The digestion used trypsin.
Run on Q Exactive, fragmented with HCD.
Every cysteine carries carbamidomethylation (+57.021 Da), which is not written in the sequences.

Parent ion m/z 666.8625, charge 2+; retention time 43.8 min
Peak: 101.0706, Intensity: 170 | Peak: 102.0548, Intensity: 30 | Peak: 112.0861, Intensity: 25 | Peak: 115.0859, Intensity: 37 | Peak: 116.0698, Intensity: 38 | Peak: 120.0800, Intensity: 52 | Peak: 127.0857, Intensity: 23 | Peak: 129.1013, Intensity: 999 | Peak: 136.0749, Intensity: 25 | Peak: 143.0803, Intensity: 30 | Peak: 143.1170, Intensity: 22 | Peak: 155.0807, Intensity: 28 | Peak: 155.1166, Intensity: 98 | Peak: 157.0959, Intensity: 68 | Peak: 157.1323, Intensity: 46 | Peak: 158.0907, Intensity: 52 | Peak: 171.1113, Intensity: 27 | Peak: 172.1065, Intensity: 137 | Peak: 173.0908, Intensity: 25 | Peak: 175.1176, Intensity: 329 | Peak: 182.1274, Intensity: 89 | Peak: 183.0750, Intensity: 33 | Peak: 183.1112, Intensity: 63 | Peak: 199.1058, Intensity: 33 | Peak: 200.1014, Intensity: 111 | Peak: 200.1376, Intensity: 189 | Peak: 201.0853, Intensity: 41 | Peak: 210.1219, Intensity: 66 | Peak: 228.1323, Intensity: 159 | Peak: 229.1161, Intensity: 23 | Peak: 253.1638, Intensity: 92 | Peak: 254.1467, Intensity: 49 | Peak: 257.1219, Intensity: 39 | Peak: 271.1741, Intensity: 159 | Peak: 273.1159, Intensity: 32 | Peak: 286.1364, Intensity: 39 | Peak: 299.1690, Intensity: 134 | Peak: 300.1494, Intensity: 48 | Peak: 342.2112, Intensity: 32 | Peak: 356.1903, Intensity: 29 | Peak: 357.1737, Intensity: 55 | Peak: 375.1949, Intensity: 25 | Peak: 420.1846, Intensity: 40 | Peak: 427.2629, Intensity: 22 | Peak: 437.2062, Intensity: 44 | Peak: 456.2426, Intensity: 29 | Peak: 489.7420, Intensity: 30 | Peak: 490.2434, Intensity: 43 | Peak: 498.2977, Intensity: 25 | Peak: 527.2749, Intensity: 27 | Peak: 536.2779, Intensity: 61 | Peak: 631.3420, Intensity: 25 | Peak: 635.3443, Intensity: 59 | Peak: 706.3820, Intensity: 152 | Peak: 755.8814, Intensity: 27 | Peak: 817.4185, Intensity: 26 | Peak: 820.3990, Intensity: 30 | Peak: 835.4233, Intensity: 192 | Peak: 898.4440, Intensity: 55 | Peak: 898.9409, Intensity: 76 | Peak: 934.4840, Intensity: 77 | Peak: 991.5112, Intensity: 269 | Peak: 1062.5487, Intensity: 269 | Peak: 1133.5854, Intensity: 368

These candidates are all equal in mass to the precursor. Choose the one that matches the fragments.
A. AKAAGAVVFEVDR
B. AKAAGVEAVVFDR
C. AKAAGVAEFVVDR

Selected: B, AKAAGVEAVVFDR.

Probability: 0.99
What each peak is: 102.05 [immonium E], 112.09 [immonium R-NH3], 115.09 [int. AA-CO], 120.08 [immonium F], 129.10 [int. GV-CO], 143.08 [int. AA], 143.12 [int. AV-CO], 157.10 [int. GV], 158.09 [y1-NH3], 171.11 [int. AV], 173.09 [int. EA-CO], 175.12 [y1], 182.13 [b2-H2O], 183.08 [int. EA-H2O], 183.11 [b2-NH3], 200.10 [int. AAG], 200.14 [b2], 201.09 [int. EA], 228.13 [int. AGV], 229.12 [int. VE], 253.16 [b3-H2O], 254.15 [b3-NH3], 271.17 [b3], 273.12 [y2-NH3], 286.14 [int. GVE], 299.17 [int. AAGV], 342.21 [b4], 357.17 [int. AGVE], 420.18 [y3-NH3], 437.21 [y3], 498.30 [b6], 536.28 [y4], 631.34 [y12++], 635.34 [y5], 706.38 [y6], 817.42 [y7-H2O], 835.42 [y7], 934.48 [y8], 991.51 [y9], 1062.55 [y10], 1133.59 [y11]